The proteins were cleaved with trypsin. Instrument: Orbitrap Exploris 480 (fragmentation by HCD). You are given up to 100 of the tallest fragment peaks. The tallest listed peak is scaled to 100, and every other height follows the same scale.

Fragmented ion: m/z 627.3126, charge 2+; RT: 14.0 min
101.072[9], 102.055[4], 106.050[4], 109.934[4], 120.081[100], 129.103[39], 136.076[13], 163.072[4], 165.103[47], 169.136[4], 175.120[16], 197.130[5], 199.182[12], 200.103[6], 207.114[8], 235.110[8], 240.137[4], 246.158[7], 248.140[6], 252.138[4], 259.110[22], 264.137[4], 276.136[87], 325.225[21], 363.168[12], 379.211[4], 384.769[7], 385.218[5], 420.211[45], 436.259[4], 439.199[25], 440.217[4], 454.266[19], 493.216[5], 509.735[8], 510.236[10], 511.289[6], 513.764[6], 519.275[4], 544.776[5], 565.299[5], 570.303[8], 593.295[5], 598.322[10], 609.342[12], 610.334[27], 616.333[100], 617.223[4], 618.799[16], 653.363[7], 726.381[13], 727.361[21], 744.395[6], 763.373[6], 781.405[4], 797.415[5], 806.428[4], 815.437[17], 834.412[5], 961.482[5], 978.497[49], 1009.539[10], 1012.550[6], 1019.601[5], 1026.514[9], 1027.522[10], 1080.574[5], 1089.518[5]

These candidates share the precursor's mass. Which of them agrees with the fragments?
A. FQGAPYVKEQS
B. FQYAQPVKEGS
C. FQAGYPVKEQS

Chosen: B (FQYAQPVKEGS). The number of matched b and y ions is 4 for A, 12 for B and 4 for C.

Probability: 0.99
Labelled peaks: 106.050 y1, 163.072 y2, 420.211 y4, 519.275 y5, 616.333 y6, 744.395 y7, 815.437 y8, 978.497 y9, 276.136 b2, 439.199 b3, 510.236 b4, 834.412 b7, 598.322 y6-H2O, 726.381 y7-H2O, 727.361 y7-NH3, 797.415 y8-H2O, 961.482 y9-NH3, 1089.518 y10-NH3, 544.776 y10-H2O^2+, 259.110 b2-NH3, 493.216 b4-NH3, 248.140 a2, 806.428 a7, 618.799 precursor-NH3^2+, 169.136 internal PV-CO, 197.130 internal PV, 200.103 internal AQ, 207.114 internal YA-CO, 235.110 internal YA, 325.225 internal PVK, 363.168 internal QYA, 454.266 internal PVKE, 511.289 internal PVKEG, 101.072 imm. Q, 102.055 imm. E, 120.081 imm. F, 136.076 imm. Y